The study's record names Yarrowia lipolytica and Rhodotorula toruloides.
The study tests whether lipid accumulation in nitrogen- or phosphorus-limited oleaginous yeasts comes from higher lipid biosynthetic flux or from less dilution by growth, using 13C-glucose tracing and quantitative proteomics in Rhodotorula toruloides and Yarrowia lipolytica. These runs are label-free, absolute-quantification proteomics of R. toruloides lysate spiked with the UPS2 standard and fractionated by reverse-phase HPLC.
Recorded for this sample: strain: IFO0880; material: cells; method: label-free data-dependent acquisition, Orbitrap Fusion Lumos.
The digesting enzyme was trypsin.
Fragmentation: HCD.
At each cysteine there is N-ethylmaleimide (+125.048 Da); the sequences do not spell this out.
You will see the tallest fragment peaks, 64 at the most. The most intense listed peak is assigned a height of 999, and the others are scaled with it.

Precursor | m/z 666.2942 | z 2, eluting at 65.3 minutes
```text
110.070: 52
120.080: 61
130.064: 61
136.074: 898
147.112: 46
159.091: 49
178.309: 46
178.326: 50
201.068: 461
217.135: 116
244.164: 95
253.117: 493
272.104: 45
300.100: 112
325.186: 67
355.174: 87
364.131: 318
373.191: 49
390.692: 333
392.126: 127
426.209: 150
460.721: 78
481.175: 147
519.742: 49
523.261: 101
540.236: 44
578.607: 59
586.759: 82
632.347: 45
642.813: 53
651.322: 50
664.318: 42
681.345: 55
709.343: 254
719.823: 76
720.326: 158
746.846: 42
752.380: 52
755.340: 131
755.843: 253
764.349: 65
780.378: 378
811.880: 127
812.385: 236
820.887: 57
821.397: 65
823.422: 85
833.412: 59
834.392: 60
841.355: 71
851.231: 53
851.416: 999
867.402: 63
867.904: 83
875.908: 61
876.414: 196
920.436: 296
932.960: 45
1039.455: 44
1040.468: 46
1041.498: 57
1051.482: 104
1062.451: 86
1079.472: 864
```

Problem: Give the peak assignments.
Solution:
y2 +YA 253.117
y3 +C 481.175
b5 523.261
b6 +W 709.343
b6++ 355.174
b7 +A 780.378
b7++ 390.692
b8 +A 851.416
b8++ 426.209
b9 +C 1079.472
b9++ 540.236
b8-H2O 833.412
b8-NH3 834.392
b9-NH3 1062.451
a6 681.345
a7 752.380
a8 823.422
a9 1051.482
internal AC-CO 272.104
internal AC 300.100
internal CY-CO 364.131
internal CY 392.126
Imm-H 110.070
Imm-Y 136.074
Imm-W 159.091

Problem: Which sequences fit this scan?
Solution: HGLTNWAACYA - 0.99

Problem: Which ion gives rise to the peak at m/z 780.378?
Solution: The peak at m/z 780.378 is b7: the first 7 residues (HGLTNWA), charge 1+.

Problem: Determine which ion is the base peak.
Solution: The ion at m/z 851.416 is b8, corresponding to the first 8 residues (HGLTNWAA), charge 1+.

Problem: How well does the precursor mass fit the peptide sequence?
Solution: m/z (calc) = 666.2955; error = -2.0 ppm.